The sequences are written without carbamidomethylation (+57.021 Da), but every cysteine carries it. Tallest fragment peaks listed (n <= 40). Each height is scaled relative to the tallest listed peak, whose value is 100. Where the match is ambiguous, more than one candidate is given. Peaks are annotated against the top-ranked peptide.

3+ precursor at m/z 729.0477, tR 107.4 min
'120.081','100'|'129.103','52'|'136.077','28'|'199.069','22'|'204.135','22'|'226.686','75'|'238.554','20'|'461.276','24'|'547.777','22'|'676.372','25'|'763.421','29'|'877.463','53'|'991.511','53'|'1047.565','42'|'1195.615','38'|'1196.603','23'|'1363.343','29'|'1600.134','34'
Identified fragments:
mz,ion
204.14,y2 +GK
461.28,y4 +KE
676.37,y6 +TN
991.51,y9 +SDL
1195.62,y11 +GF
763.42,b7
877.46,b8 +N
1047.57,b10 +LG
129.10,y1-H2O
120.08,Imm-F
Peptide call: KGMVFSINLGFSDLTNKEGK
ID confidence: high, 90%
Mods: none
Calculated monoisotopic mass: 2184.1249 Da
From protein: FACT complex subunit SPT16 (SUPT16H, Q9Y5B9)
Residues the ladder does not order: K1-I7, S12-L14, T15-N16, K17-E18, G19-K20

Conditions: The sample was prepared from Homo sapiens. Experimental condition: strain: HEK293T; material: nuclear extract; extract: pull-down with biotinylated G4-containing core promoter DNA; treatment: TMPyP4; dose: 20 µM. The sample was digested using trypsin. Instrument and fragmentation method: Orbitrap Exploris 480, HCD.